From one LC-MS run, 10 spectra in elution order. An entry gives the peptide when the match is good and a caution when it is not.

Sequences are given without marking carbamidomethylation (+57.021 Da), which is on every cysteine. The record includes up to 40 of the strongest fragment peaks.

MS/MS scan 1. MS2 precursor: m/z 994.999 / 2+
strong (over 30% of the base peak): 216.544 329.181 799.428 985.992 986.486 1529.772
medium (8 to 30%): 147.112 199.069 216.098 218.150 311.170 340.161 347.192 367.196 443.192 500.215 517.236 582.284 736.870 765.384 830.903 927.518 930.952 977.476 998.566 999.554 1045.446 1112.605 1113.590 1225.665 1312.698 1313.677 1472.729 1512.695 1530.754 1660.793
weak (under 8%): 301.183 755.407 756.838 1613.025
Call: QSLMGCSINAKPNQIEAK
Probability: 0.99
Calculated monoisotopic mass: 1987.9819 Da | Cleavages seen: 14 of 17 | Order taken from the database: P12-I15
Ions assigned: y1 (147.112) | b2-NH3 (199.069) | b2 (216.098) | y2 (218.150) | a3 (301.183) | b3-H2O (311.170) | b3 (329.181) | int PNQ (340.161) | y3 (347.192) | b4-NH3 (443.192) | b5-NH3 (500.215) | b5 (517.236) | int PNQIE (582.284) | y13++ (736.870) | b14-NH3++ (756.838) | y14++ (765.384) | y7 (799.428) | y15++ (830.903) | y8 (927.518) | y17++ (930.952) | precursor-H2O++ (985.992) | precursor-NH3++ (986.486) | y9 (998.566) | b10-NH3 (1045.446) | y10 (1112.605) | y11 (1225.665) | y12 (1312.698) | y13 (1472.729) | b14-NH3 (1512.695) | y14 (1529.772) | y15 (1660.793)

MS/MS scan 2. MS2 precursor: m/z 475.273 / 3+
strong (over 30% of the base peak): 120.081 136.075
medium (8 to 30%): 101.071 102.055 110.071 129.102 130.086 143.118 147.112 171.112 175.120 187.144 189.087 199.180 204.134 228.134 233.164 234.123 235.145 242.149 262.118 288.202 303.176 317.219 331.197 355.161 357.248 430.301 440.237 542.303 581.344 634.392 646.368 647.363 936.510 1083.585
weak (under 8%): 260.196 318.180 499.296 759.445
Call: LGAVFNQISHPLK
Probability: 0.99
Calculated monoisotopic mass: 1422.7983 Da | Cleavages seen: 7 of 12 | Order taken from the database: L1-G2, F5-I8, S9-H10
Ions assigned: Imm-Q (101.071) | Imm-H (110.071) | Imm-F (120.081) | y1-H2O (129.102) | y1-NH3 (130.086) | a2 (143.118) | y1 (147.112) | b2 (171.112) | int GAV (228.134) | int FN-CO (234.123) | b3 (242.149) | y2 (260.196) | int FN (262.118) | int AVF (318.180) | y3 (357.248) | y9++ (542.303) | y5 (581.344) | y9 (1083.585)

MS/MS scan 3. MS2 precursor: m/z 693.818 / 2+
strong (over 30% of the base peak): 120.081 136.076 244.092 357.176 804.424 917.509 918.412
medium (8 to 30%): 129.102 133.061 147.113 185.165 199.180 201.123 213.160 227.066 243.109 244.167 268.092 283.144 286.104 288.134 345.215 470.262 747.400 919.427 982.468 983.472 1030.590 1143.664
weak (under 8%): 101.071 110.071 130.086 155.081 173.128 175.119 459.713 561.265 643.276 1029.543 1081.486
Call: GTFYPLEGMDEK
Probability: 0.90
Calculated monoisotopic mass: 1385.6173 Da | Cleavages seen: 3 of 11 | Order taken from the database: G1-F3, P5-E11
Ions assigned: Imm-F (120.081) | y1-H2O (129.102) | y1-NH3 (130.086) | Imm-Y (136.076) | y1 (147.113) | b3-H2O (288.134) | y8++ (459.713) | int PLEGMD (643.276) | y8 (918.412) | y9 (1081.486)

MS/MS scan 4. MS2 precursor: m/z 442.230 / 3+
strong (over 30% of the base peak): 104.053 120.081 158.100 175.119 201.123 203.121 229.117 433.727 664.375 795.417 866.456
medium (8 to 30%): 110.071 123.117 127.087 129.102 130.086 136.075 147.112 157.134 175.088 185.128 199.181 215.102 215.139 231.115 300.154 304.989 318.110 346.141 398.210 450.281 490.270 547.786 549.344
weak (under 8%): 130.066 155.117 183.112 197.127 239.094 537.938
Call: MVDLAMDVFKR
Probability: 0.99
Calculated monoisotopic mass: 1323.6679 Da | Cleavages seen: 8 of 10 | Order taken from the database: M1-V2, F9-K10
Ions assigned: Imm-M (104.053) | Imm-F (120.081) | int LA-CO (157.134) | y1 (175.119) | int LA (185.128) | int DL-CO (201.123) | a2 (203.121) | int VD (215.102) | int DL (229.117) | b2 (231.115) | int DLA (300.154) | int AMD (318.110) | b3 (346.141) | y6++ (398.210) | y7++ (433.727) | y3 (450.281) | y8++ (490.270) | y9++ (547.786) | y4 (549.344) | y5 (664.375) | y6 (795.417) | y7 (866.456)

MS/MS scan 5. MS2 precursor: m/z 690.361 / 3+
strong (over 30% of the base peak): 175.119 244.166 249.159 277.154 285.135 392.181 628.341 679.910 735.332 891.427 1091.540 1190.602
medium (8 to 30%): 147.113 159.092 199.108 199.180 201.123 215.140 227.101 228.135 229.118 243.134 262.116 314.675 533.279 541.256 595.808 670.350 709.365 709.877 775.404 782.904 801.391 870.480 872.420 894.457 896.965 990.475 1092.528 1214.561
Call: YLDLFGGIVTVGVGHCHPK
Probability: 0.99
Calculated monoisotopic mass: 2068.0564 Da | Cleavages seen: 11 of 18 | Order taken from the database: Y1-L2, F5-G6, G7-I8, T10-V11, G12-V13, G14-H15, C16-H17
Ions assigned: y1 (147.113) | int VT (201.123) | int GGI (228.135) | int LD (229.118) | y2 (244.166) | a2 (249.159) | int FGG (262.116) | b2 (277.154) | b3 (392.181) | y4 (541.256) | y11++ (595.808) | b6 (709.365) | y6 (735.332) | y15++ (782.904) | y8 (891.427) | y17++ (896.965) | y10 (1091.540) | y11 (1190.602)

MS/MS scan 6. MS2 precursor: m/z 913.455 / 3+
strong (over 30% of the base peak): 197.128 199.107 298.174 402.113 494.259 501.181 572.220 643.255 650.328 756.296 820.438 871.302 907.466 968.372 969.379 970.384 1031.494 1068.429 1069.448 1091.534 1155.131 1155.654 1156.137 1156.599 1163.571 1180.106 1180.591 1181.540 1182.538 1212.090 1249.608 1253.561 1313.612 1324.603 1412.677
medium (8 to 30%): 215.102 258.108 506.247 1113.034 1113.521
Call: LTTPTYGDLNHLVSATM(ox)SGITTCLR
Probability: 0.90
Calculated monoisotopic mass: 2737.3415 Da | Cleavages seen: 9 of 24 | Order taken from the database: L1-T3, G7-L12, S14-M17, G19-I20, T21-R25
Ions assigned: b2-H2O (197.128) | b3-H2O (298.174) | y5 (650.328) | y7 (820.438) | y8 (907.466) | y19++ (1031.494) | y20++ (1113.034) | y21++ (1163.571) | y22++ (1212.090) | y12 (1313.612) | y13 (1412.677)

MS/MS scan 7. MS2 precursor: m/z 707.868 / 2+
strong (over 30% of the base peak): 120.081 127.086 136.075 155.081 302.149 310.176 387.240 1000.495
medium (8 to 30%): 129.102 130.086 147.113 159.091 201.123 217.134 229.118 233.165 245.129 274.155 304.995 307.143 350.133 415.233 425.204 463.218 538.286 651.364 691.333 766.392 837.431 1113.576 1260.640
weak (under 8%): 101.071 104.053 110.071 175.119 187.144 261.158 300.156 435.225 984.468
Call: GPFIYADILDYK
Probability: 0.99
Calculated monoisotopic mass: 1413.7180 Da | Cleavages seen: 10 of 11 | Order taken from the database: G1-P2
Ions assigned: Imm-F (120.081) | a2 (127.086) | y1-H2O (129.102) | y1-NH3 (130.086) | Imm-Y (136.075) | y1 (147.113) | b2 (155.081) | int DI-CO (201.123) | int PF-CO (217.134) | int DI (229.118) | int FI-CO (233.165) | int PF (245.129) | int FI (261.158) | a3 (274.155) | int ADI (300.156) | b3 (302.149) | y2 (310.176) | int YAD (350.133) | a4 (387.240) | b4 (415.233) | y3 (425.204) | int IYAD (463.218) | y4 (538.286) | y5 (651.364) | y6 (766.392) | y7 (837.431) | y8 (1000.495) | y9 (1113.576) | y10 (1260.640)

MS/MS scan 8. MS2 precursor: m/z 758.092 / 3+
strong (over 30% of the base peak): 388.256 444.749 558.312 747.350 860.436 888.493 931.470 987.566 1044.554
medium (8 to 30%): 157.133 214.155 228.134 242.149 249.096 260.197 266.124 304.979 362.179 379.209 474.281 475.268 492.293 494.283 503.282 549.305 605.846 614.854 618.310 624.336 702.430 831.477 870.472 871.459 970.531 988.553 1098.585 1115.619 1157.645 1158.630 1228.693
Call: QHILPLEGVQLLAIEDDGALK
Probability: 0.99
Calculated monoisotopic mass: 2271.2474 Da | Cleavages seen: 16 of 20 | Order taken from the database: Q1-H2, P5-L6, G18-A19, L20-K21
Ions assigned: int QL-CO (214.155) | int VQ (228.134) | int QL (242.149) | b2-NH3 (249.096) | y2 (260.197) | b2 (266.124) | b3-NH3 (362.179) | b3 (379.209) | y4 (388.256) | b8++ (444.749) | b4-H2O (474.281) | b4-NH3 (475.268) | b4 (492.293) | b9++ (494.283) | y5 (503.282) | b10-H2O++ (549.305) | b10++ (558.312) | b11-H2O++ (605.846) | b11++ (614.854) | y6 (618.310) | int PLEGVQ (624.336) | b6 (702.430) | y7 (747.350) | b7 (831.477) | y8 (860.436) | b8-H2O (870.472) | b8-NH3 (871.459) | b8 (888.493) | y9 (931.470) | b9-NH3 (970.531) | b9 (987.566) | y10 (1044.554) | b10-NH3 (1098.585) | b10 (1115.619) | y11 (1157.645) | b11 (1228.693)

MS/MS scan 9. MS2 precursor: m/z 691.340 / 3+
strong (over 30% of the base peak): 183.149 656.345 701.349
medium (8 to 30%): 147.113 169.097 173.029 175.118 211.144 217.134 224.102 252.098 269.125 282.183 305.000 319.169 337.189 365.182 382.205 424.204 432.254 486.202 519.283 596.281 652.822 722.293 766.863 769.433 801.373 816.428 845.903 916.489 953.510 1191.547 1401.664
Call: NGPLASMPLCDFIHSLGSR
Probability: 0.99
Calculated monoisotopic mass: 2070.9979 Da | Cleavages seen: 13 of 18 | Order taken from the database: N1-P3, A5-S6, C10-D11, G17-S18
Ions assigned: y1 (175.118) | int PL-CO (183.149) | int PL (211.144) | b3-NH3 (252.098) | b3 (269.125) | y3 (319.169) | b4-NH3 (365.182) | b4 (382.205) | y4 (432.254) | int PLCD (486.202) | y5 (519.283) | y10++ (596.281) | y11++ (652.822) | y6 (656.345) | y12++ (701.349) | y13++ (766.863) | y7 (769.433) | y14-H2O++ (801.373) | y15++ (845.903) | y8 (916.489) | y10 (1191.547)

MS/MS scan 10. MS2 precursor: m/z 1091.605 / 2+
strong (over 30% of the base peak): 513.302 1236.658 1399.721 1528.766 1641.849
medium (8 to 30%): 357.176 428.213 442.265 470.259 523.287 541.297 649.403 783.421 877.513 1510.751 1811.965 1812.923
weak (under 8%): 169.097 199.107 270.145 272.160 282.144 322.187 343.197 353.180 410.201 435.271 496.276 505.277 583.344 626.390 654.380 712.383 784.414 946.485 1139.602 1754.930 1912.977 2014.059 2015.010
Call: (ac)-TLTSAAGILALLDEREPELK
Probability: 0.40
Alternatives: TLTSAAGILALLDEREPELK(ac), 0.20; TLQQRELMVPGVRPSAMLR, 0.05
Ions assigned, assuming the first: none made
Likely interfering peptide: APTTGIIEYPFDLDTIIFR, 2+, precursor 1091.58. Ions: b2 (169.097) | b3 (270.145) | y2 (322.187) | b5 (428.213) | y3 (435.271) | b6 (541.297) | y5 (649.403) | b7 (654.380) | b8 (783.421) | y7 (877.513) | b9 (946.485) | y9 (1139.602) | y10 (1236.658) | y11 (1399.721) | y12 (1528.766) | y13 (1641.849) | y14 (1754.930) | y15 (1811.965) | y17 (2014.059)

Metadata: Peptides were generated by digestion with trypsin. Acquisition details: instrument Q Exactive HF-X, fragmentation HCD.